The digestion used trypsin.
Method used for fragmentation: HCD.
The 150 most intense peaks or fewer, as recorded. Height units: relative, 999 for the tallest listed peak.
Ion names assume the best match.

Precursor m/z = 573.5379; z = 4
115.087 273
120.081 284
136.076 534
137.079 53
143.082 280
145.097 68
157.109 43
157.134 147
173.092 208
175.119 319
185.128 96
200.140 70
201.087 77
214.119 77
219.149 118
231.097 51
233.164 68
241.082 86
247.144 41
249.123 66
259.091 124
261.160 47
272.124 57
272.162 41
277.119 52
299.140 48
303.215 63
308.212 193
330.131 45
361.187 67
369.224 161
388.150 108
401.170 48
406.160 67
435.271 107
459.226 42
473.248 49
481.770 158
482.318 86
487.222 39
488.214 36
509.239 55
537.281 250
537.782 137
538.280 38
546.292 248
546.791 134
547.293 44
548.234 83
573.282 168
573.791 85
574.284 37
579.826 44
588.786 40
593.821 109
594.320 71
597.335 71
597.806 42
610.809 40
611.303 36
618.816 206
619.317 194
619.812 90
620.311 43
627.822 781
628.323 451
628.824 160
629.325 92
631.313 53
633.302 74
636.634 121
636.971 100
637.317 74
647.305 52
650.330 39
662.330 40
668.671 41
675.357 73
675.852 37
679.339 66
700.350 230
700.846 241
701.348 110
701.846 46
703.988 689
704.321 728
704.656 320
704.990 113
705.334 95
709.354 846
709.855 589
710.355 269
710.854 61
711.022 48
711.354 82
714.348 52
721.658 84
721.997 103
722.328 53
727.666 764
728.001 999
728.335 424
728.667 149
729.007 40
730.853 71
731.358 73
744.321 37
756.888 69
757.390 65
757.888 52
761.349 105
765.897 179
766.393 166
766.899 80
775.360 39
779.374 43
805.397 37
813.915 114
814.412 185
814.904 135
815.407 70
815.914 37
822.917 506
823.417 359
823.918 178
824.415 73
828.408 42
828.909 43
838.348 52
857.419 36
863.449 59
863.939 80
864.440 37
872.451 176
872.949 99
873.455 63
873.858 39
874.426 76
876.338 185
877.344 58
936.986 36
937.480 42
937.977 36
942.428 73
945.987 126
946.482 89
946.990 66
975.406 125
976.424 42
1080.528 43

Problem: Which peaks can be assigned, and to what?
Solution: 115.087: a2, 120.081: F immonium, 136.076: Y immonium, 137.079: Y immonium isotope, 143.082: b2, 157.109: y1-H2O, 173.092: int(AE-CO), 175.119: y1, 201.087: int(AE), 214.119: int(VN), 219.149: int(FV-CO), 231.097: int(ET), 241.082: int(EE-H2O), 247.144: int(FV), 249.123: int(EF-CO), 259.091: int(EE), 272.124: b3, 277.119: int(EF), 308.212: y4++, 330.131: int(AEE), 361.187: int(FVN), 388.150: int(EEF-H2O), 401.170: b4, 406.160: int(EEF), 481.770: y7++, 537.281: y8-H2O++, 537.782: y8-H2O++ isotope, 538.280: y8-H2O++ 2nd isotope, 546.292: y8++, 546.791: y8++ isotope, 547.293: y8++ 2nd isotope, 548.234: b5, 618.816: y9-H2O++, 619.317: y9-H2O++ isotope, 627.822: y9++, 628.323: y9++ isotope, 628.824: y9++ 2nd isotope, 629.325: y9++ 3rd isotope, 647.305: b6, 700.350: y10-H2O++, 700.846: y10-NH3++, 701.348: y10-NH3++ isotope, 701.846: y10-NH3++ 2nd isotope, 709.354: y10++, 709.855: y10++ isotope, 710.355: y10++ 2nd isotope, 710.854: y10++ 3rd isotope, 744.321: b7-NH3, 756.888: y11-H2O++, 757.390: y11-H2O++ isotope, 757.888: y11-H2O++ 2nd isotope, 761.349: b7, 765.897: y11++, 766.393: y11++ isotope, 766.899: y11++ 2nd isotope, 813.915: y12-H2O++, 814.412: y12-NH3++, 822.917: y12++, 823.417: y12++ isotope, 823.918: y12++ 2nd isotope, 824.415: y12++ 3rd isotope, 863.449: y13-H2O++, 863.939: y13-NH3++, 864.440: y13-NH3++ isotope, 872.451: y13++, 872.949: y13++ isotope, 873.455: y13++ 2nd isotope, 874.426: b8, 936.986: y14-H2O++, 937.480: y14-H2O++ isotope, 937.977: y14-H2O++ 2nd isotope, 945.987: y14++, 946.482: y14++ isotope, 946.990: y14++ 2nd isotope

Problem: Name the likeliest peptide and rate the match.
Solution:
1. AAEEFVNIYYETMDKRRR - 99%

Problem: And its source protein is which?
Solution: NTF2-related export protein 2 (NXT2, Q9NPJ8), residues 17 to 34.

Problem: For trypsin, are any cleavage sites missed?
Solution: It contains 3, located after K15, R16 and R17.

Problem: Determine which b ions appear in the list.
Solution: b2, b3, b4, b5, b6, b7 and b8.